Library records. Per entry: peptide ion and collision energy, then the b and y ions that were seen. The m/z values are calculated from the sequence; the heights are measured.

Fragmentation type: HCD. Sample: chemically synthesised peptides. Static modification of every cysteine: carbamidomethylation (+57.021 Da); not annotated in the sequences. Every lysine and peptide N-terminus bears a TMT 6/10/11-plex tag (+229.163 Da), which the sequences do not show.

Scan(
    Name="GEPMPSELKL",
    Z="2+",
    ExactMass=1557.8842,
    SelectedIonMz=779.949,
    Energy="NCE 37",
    peaks=[(287.192, 20, "b1+"), (416.234, 100, "b2+"), (458.289, 5, "y6++"), (489.360, 23, "y2+"), (513.287, 13, "b3+"), (602.444, 18, "y3+"), (644.328, 31, "b4+"), (714.402, 21, "b9++"), (731.486, 6, "y4+"), (818.518, 4, "y5+"), (828.412, 3, "b6+"), (915.571, 36, "y6+"), (957.455, 10, "b7+"), (1046.612, 3, "y7+"), (1070.539, 5, "b8+"), (1143.665, 29, "y8+"), (1272.707, 3, "y9+")]
)

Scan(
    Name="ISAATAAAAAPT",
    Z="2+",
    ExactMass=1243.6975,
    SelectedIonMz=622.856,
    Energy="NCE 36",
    peaks=[(120.066, 1, "y1+"), (217.118, 100, "y2+"), (288.155, 5, "y3+"), (343.254, 8, "b1+"), (430.286, 4, "b2+"), (501.323, 7, "b3+"), (572.361, 16, "b4+"), (673.408, 21, "b5+"), (744.445, 32, "b6+"), (815.482, 33, "b7+"), (886.520, 30, "b8+"), (957.557, 26, "b9+"), (1028.594, 8, "b10+")]
)

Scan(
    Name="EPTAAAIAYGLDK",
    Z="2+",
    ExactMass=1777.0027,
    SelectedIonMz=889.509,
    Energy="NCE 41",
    peaks=[(359.213, 100, "b1+"), (376.276, 89, "y1+"), (456.266, 8, "b2+"), (491.303, 16, "y2+"), (557.313, 13, "b3+"), (604.387, 7, "y3+"), (628.350, 22, "b4+"), (661.408, 22, "y4+"), (699.387, 31, "b5+"), (770.425, 32, "b6+"), (824.472, 16, "y5+"), (883.509, 13, "b7+"), (895.509, 19, "y6+"), (954.546, 9, "b8+"), (1008.593, 6, "y7+"), (1079.630, 5, "y8+"), (1117.609, 2, "b9+"), (1150.667, 3, "y9+"), (1174.631, 1, "b10+"), (1221.704, 1, "y10+"), (1419.804, 2, "y12+")]
)

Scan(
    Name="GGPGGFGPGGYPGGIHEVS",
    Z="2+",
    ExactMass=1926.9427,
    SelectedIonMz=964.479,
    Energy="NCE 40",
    peaks=[(106.050, 3, "y1+"), (287.192, 30, "b1+"), (334.161, 2, "y3+"), (344.213, 55, "b2+"), (441.266, 7, "b3+"), (471.220, 36, "y4+"), (498.287, 31, "b4+"), (555.309, 67, "b5+"), (698.347, 2, "y7+"), (702.377, 79, "b6+"), (759.399, 100, "b7+"), (795.400, 11, "y8+"), (797.902, 4, "b16++"), (856.451, 3, "b8+"), (862.423, 2, "b17++"), (913.473, 24, "b9+"), (970.494, 73, "b10+"), (1133.558, 62, "b11+"), (1287.632, 5, "b13+"), (1344.653, 15, "b14+"), (1457.737, 3, "b15+")]
)

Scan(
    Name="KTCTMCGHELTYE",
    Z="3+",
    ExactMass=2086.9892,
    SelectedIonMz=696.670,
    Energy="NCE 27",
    peaks=[(148.060, 10, "y1+"), (311.124, 57, "y2+"), (412.171, 19, "y3+"), (475.281, 5, "b4++"), (525.255, 10, "y4+"), (540.801, 5, "b5++"), (620.816, 14, "b6++"), (649.327, 43, "b7++"), (717.856, 71, "b8++"), (782.378, 100, "b9++"), (838.920, 48, "b10++"), (889.444, 14, "b11++")]
)

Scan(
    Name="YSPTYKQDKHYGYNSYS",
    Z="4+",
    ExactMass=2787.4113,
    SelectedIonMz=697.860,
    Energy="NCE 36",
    peaks=[(106.050, 9, "y1+"), (269.113, 18, "y2+"), (393.234, 9, "b1+"), (480.266, 14, "b2+"), (599.847, 11, "b6++"), (600.348, 56, "b9+++"), (646.035, 100, "b10+++"), (663.877, 4, "b7++"), (674.330, 2, "y9++"), (678.366, 6, "b4+"), (700.389, 29, "b11+++"), (719.396, 25, "b12+++"), (721.390, 59, "b8++"), (773.751, 19, "b13+++"), (811.765, 46, "b14+++"), (840.776, 19, "b15+++"), (841.429, 18, "b5+"), (968.548, 2, "b10++"), (1441.773, 1, "b8+")]
)

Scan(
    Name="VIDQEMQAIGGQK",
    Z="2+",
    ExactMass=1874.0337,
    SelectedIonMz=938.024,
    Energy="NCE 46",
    peaks=[(329.239, 100, "b1+"), (376.276, 28, "y1+"), (442.323, 28, "b2+"), (504.334, 6, "y2+"), (557.350, 93, "b3+"), (561.356, 8, "y3+"), (618.377, 21, "y4+"), (685.408, 24, "b4+"), (731.461, 6, "y5+"), (802.498, 4, "y6+"), (814.451, 32, "b5+"), (945.491, 8, "b6+"), (1073.550, 6, "b7+"), (1144.587, 1, "b8+")]
)

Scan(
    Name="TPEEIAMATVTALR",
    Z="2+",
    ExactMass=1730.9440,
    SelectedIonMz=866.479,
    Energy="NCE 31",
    peaks=[(175.119, 17, "y1+"), (331.218, 100, "b1+"), (557.313, 9, "b3+"), (686.356, 13, "b4+"), (731.441, 4, "y7+"), (799.440, 9, "b5+"), (862.482, 9, "y8+"), (870.477, 9, "b6+"), (933.519, 13, "y9+"), (1046.603, 9, "y10+"), (1175.645, 4, "y11+"), (1401.741, 30, "y13+")]
)